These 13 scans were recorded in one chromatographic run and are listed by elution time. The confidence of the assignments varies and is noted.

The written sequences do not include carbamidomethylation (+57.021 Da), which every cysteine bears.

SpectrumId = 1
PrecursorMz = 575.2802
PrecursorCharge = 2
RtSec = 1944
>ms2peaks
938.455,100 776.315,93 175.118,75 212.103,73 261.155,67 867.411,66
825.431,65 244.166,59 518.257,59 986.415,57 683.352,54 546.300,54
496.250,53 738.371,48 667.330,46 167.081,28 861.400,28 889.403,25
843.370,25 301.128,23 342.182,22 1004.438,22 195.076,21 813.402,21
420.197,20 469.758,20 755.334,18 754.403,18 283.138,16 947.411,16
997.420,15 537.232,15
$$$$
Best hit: NPAEAAAEINK + a sodium ion in place of a proton (+21.982 Da) (site open)
ID confidence: 90%
Labelled peaks: 195.076 [b2-NH3], 212.103 [b2], 261.155 [y2], 283.138 [b3], 518.257 [y10²⁺], 537.232 [b6-NH3], 667.330 [y6], 738.371 [y7], 776.315 [b8], 861.400 [a9], 867.411 [y8], 889.403 [b9], 938.455 [y9], 986.415 [b10-NH3]

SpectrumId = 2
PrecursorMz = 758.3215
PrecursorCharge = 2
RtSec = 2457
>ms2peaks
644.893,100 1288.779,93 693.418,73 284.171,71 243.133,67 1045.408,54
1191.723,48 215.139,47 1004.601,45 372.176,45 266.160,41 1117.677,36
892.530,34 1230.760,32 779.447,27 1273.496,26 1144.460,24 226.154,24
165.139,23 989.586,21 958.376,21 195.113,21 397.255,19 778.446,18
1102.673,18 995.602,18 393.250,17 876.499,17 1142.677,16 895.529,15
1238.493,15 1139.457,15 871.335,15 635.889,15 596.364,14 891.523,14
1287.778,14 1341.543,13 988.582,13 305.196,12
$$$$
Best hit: IEEVSSGPGCEAMK + a sodium ion in place of a proton (+21.982 Da) (site open)
ID confidence: 40%
Labelled peaks: 215.139 [a2], 243.133 [b2], 372.176 [b3], 871.335 [y8], 958.376 [y9], 1045.408 [y10], 1144.460 [y11], 1238.493 [b12], 1273.496 [y12]

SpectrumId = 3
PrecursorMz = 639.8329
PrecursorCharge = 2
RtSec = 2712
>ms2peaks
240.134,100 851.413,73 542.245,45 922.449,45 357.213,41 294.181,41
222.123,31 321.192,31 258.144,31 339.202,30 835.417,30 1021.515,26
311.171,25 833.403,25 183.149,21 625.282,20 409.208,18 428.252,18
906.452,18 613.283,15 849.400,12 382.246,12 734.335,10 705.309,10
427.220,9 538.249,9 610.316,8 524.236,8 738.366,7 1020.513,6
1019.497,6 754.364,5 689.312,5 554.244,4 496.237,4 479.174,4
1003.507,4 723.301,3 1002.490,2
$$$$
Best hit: EKVAP[Oxidation]LSEDFK
ID confidence: 75%
Labelled peaks: 240.134 [b2-H2O], 258.144 [b2], 294.181 [y2], 339.202 [b3-H2O], 357.213 [b3], 409.208 [y3], 427.220 [b8-NH3²⁺], 428.252 [b4], 479.174 [internal-SEDF], 538.249 [y4], 625.282 [y5], 705.309 [internal-P[Oxidation]LSEDF], 738.366 [y6], 833.403 [y7-H2O], 851.413 [y7], 922.449 [y8], 1003.507 [y9-H2O], 1021.515 [y9]

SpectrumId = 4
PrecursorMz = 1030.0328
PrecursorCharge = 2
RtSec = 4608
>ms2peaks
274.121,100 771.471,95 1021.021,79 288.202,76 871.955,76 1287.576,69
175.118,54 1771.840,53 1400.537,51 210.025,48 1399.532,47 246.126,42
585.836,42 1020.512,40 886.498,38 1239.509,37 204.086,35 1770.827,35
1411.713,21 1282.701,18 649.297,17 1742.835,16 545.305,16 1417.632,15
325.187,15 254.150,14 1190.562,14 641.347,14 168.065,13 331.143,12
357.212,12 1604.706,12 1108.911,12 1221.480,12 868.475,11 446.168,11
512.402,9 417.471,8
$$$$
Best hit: VSESQVEEQRDLLQELR at M+1
ID confidence: 90%
Labelled peaks: 175.118 [y1], 288.202 [y2], 545.305 [y4], 585.836 [y9²⁺], 641.347 [y10-H2O²⁺], 771.471 [y6], 868.475 [y7-H2O], 871.955 [y14²⁺], 886.498 [y7], 1020.512 [parent-H2O²⁺], 1021.021 [parent-NH3²⁺], 1287.576 [b11], 1411.713 [y11-NH3], 1770.827 [b15], 1771.840 [b15 iso1]

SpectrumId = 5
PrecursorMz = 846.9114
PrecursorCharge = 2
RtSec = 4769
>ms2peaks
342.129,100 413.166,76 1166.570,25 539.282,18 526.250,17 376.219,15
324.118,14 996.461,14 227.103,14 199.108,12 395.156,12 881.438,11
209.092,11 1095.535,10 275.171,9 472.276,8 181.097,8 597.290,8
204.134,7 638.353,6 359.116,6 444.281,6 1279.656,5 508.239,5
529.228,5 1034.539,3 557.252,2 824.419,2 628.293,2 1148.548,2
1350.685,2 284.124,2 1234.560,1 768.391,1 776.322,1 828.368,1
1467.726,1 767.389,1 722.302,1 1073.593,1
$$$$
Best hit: none found

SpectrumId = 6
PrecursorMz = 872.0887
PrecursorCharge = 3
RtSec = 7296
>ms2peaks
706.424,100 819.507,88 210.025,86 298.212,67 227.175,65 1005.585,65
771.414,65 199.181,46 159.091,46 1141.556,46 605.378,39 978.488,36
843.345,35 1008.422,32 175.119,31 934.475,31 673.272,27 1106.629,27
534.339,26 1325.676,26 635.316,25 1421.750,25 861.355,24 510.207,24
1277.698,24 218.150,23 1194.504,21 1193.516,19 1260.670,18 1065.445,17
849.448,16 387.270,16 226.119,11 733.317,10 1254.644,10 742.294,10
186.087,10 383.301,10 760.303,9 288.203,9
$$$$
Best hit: HFD[Dehydrated]GAYSTFGQGSGNTWLTAFVLR
ID confidence: 80%
Labelled peaks: 159.091 [imm(W)], 175.119 [y1], 186.087 [internal-GQ], 288.203 [y2], 387.270 [y3], 510.207 [b5], 534.339 [y4], 605.378 [y5], 673.272 [b6], 706.424 [y6], 742.294 [b7-H2O], 760.303 [b7], 819.507 [y7], 843.345 [b8-H2O], 861.355 [b8], 1005.585 [y8], 1008.422 [b9], 1065.445 [b10], 1106.629 [y9], 1260.670 [y11-NH3], 1277.698 [y11], 1421.750 [y13]

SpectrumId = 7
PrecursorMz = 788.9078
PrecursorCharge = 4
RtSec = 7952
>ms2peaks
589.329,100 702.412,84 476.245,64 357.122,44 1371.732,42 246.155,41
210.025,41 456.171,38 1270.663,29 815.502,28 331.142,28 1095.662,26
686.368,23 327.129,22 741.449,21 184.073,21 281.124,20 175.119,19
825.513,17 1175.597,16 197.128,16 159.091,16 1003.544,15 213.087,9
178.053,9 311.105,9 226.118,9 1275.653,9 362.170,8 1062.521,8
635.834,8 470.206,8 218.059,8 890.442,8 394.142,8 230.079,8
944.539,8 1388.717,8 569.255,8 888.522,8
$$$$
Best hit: KIGLSELFDSANLCGLYPDNELLLTEAR at M+1
ID confidence: 90%
Labelled peaks: 175.119 [y1], 213.087 [internal-PD], 218.059 [internal-CG], 230.079 [internal-DN], 246.155 [y2], 327.129 [internal-PDN], 331.142 [internal-LCG], 456.171 [internal-PDNE], 476.245 [y4], 569.255 [internal-PDNEL], 589.329 [y5], 635.834 [y11²⁺], 702.412 [y6], 741.449 [b7], 815.502 [y7], 888.522 [b8], 944.539 [y8], 1003.544 [b9], 1270.663 [y11], 1275.653 [b12]

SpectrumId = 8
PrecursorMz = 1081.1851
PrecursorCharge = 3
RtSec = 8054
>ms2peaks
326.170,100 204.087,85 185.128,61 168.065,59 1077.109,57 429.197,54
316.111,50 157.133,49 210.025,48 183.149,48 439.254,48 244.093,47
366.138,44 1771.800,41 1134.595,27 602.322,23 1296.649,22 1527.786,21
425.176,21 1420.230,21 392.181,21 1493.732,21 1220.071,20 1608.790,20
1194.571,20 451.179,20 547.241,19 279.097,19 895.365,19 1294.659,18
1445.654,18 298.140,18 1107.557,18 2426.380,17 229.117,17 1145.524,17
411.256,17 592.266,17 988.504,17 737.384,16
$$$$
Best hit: LAEDYPIDLYYLVDLSYSM[Oxidation]KDDLENVK at M+1
ID confidence: 45%
Alternative assignments: LAEDYPIDLYYLVDLSYSM[Oxidation]KDDLEN[Deamidated]VK (15%)
Labelled peaks for the first candidate: 157.133 [a2], 185.128 [b2], 429.197 [b4], 592.266 [b5], 1194.571 [y10], 1220.071 [y20²⁺]

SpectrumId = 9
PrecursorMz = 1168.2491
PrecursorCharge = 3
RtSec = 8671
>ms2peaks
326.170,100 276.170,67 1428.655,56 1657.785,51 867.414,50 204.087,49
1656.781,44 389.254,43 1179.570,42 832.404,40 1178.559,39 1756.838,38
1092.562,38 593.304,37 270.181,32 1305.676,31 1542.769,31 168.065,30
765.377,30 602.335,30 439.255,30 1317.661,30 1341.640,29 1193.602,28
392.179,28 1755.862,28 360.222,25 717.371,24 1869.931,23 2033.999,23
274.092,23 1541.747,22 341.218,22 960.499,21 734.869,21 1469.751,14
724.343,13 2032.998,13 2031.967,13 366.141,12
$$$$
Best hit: FKLAEDYPIDLYYLVDLSYSMKDDLENVK at M+3
ID confidence: 99%
Labelled peaks: 276.170 [b2], 326.170 [internal-PID], 360.222 [y3], 389.254 [b3], 392.179 [internal-DLY], 439.255 [internal-PIDL], 717.371 [y6], 734.869 [b12²⁺], 765.377 [internal-PIDLYY], 832.404 [y7], 867.414 [b7], 960.499 [y8], 1178.559 [y10], 1179.570 [y10 iso1], 1305.676 [b11], 1341.640 [y11], 1428.655 [y12], 1541.747 [y13], 1656.781 [y14], 1657.785 [y14 iso1], 1755.862 [y15], 2031.967 [y17]

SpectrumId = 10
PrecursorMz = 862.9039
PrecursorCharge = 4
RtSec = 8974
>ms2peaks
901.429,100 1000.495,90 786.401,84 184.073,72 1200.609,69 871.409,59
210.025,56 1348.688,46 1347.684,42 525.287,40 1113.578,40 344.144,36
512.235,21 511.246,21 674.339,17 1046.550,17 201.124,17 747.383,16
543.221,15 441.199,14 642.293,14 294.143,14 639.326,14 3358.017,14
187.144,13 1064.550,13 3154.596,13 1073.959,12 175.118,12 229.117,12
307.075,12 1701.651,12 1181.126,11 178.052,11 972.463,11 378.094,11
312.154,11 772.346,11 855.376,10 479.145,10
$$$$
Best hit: QTVEAMQTILDDLTM[Oxidation]DDYFSIVDFNHNVR at M+2
ID confidence: 90%
Labelled peaks: 175.118 [y1], 201.124 [internal-TV], 229.117 [internal-VE], 312.154 [b3-NH3], 344.144 [internal-LDD], 378.094 [internal-M[Oxidation]DD], 441.199 [b4-NH3], 479.145 [internal-TM[Oxidation]DD], 511.246 [b5-H2O], 512.235 [b5-NH3], 525.287 [y4], 639.326 [y5], 642.293 [b6-H2O], 674.339 [y11²⁺], 786.401 [y6], 871.409 [b8-H2O], 901.429 [y7], 1000.495 [y8], 1113.578 [y9], 1200.609 [y10], 1347.684 [y11], 1348.688 [y11 iso1]

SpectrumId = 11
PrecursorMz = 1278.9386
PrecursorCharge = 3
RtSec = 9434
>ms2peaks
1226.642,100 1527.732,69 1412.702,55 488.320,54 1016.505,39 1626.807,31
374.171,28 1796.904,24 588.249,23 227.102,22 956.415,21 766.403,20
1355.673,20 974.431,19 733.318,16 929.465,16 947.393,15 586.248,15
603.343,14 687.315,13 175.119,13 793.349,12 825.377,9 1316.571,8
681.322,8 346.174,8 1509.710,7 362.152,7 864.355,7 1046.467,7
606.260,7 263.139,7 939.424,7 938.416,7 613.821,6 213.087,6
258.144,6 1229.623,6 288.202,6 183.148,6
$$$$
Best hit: YVYTATSGMPDFPEFMTVGLVN[Deamidated]GEPISYYDSIIR at M+1
ID confidence: 90%
Labelled peaks: 175.119 [y1], 213.087 [internal-PD], 227.102 [internal-PE], 258.144 [internal-TVG], 263.139 [b2], 288.202 [y2], 374.171 [internal-FPE], 488.320 [y4], 586.248 [internal-PDFPE], 603.343 [y5], 606.260 [internal-PEFMT], 613.821 [y10²⁺], 681.322 [b6-H2O], 733.318 [internal-PDFPEF], 766.403 [y6], 825.377 [b8-H2O], 929.465 [y7], 956.415 [b9-H2O], 974.431 [b9], 1016.505 [y8], 1226.642 [y10], 1355.673 [y11], 1412.702 [y12], 1509.710 [y13-H2O], 1527.732 [y13], 1626.807 [y14], 1796.904 [y16]

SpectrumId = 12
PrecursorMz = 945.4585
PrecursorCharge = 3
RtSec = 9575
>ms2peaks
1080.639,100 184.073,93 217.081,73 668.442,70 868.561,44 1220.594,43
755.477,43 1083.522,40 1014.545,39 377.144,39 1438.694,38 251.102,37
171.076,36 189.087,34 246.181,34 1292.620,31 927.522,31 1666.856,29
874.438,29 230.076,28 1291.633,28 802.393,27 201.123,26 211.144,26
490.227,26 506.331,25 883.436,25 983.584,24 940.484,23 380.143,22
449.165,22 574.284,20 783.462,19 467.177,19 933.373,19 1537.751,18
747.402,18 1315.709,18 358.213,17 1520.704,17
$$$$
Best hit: TDYSLDNFLVEVFAHGFEEDFIVK
ID confidence: 90%
Labelled peaks: 189.087 [a2], 217.081 [b2], 246.181 [y2], 377.144 [internal-DNF], 380.143 [b3], 449.165 [b4-H2O], 467.177 [b4], 490.227 [internal-LDNF], 506.331 [y4], 874.438 [y15-H2O²⁺], 883.436 [y15²⁺], 1083.522 [y9], 1220.594 [y10], 1291.633 [y11], 1438.694 [y12], 1537.751 [y13]

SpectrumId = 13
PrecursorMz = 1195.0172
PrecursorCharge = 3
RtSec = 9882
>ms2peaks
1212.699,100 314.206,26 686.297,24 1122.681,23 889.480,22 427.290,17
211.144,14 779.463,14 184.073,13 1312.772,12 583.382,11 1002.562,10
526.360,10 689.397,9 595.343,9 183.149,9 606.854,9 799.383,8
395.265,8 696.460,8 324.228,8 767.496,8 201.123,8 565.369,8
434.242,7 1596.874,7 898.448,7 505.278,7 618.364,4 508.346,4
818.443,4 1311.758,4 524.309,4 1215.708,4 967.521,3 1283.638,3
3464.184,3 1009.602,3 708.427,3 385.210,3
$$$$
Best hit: not identified

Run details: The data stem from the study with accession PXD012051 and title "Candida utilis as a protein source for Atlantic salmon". Organism of origin: Salmo salar. Atlantic salmon were fed a fishmeal control diet or diets with soybean meal and/or Candida utilis yeast to study distal intestine responses and plasma proteome changes. Plasma from four fish per diet (fishmeal, soybean meal, soybean meal plus 200 g/kg C. utilis, fishmeal plus 200 g/kg C. utilis) was sampled after 30 days of feeding and analysed by label-free proteomics. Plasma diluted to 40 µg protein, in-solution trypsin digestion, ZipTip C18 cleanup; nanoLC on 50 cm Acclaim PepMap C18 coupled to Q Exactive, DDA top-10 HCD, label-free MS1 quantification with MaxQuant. Sample conditions: material: blood plasma. For digestion, trypsin was used. The data come from Q Exactive.